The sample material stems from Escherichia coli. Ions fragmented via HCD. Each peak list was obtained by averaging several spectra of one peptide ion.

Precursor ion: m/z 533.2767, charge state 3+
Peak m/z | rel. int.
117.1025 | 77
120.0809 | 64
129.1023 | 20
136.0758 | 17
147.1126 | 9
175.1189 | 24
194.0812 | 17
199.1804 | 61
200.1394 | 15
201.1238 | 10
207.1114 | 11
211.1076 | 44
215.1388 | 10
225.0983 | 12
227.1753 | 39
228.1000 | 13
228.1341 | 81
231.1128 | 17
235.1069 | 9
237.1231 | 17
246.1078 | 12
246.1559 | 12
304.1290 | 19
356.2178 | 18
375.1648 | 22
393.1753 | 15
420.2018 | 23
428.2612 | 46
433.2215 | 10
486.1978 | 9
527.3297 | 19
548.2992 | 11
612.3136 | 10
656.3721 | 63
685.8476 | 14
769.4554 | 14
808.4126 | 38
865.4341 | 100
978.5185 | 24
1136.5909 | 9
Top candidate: VQFSSAIGPYKGGMR
Est. probability: 99%
Close rivals: none in contention
Modified residues: none
Monoisotopic mass: 1596.8082 Da
Intensity explained: 52%
Backbone bonds with an ion: 9 of 14
From protein: NADP-specific glutamate dehydrogenase (gdhA, P00370)
Protein positions: 82-96
Taxon: Escherichia coli
Marked peaks: {"120.08": "Imm-F", "136.08": "Imm-Y", "175.12": "y1", "200.14": "a2", "207.11": "internal FS-CO", "211.11": "b2-NH3", "228.10": "internal SSA-H2O", "228.13": "b2", "235.11": "internal FS", "246.11": "internal SSA", "393.18": "internal FSSA", "420.20": "y4", "433.22": "y8^2", "548.30": "y5", "612.31": "y12^2", "685.85": "y13^2", "808.41": "y7", "865.43": "y8", "978.52": "y9", "1136.59": "y11"}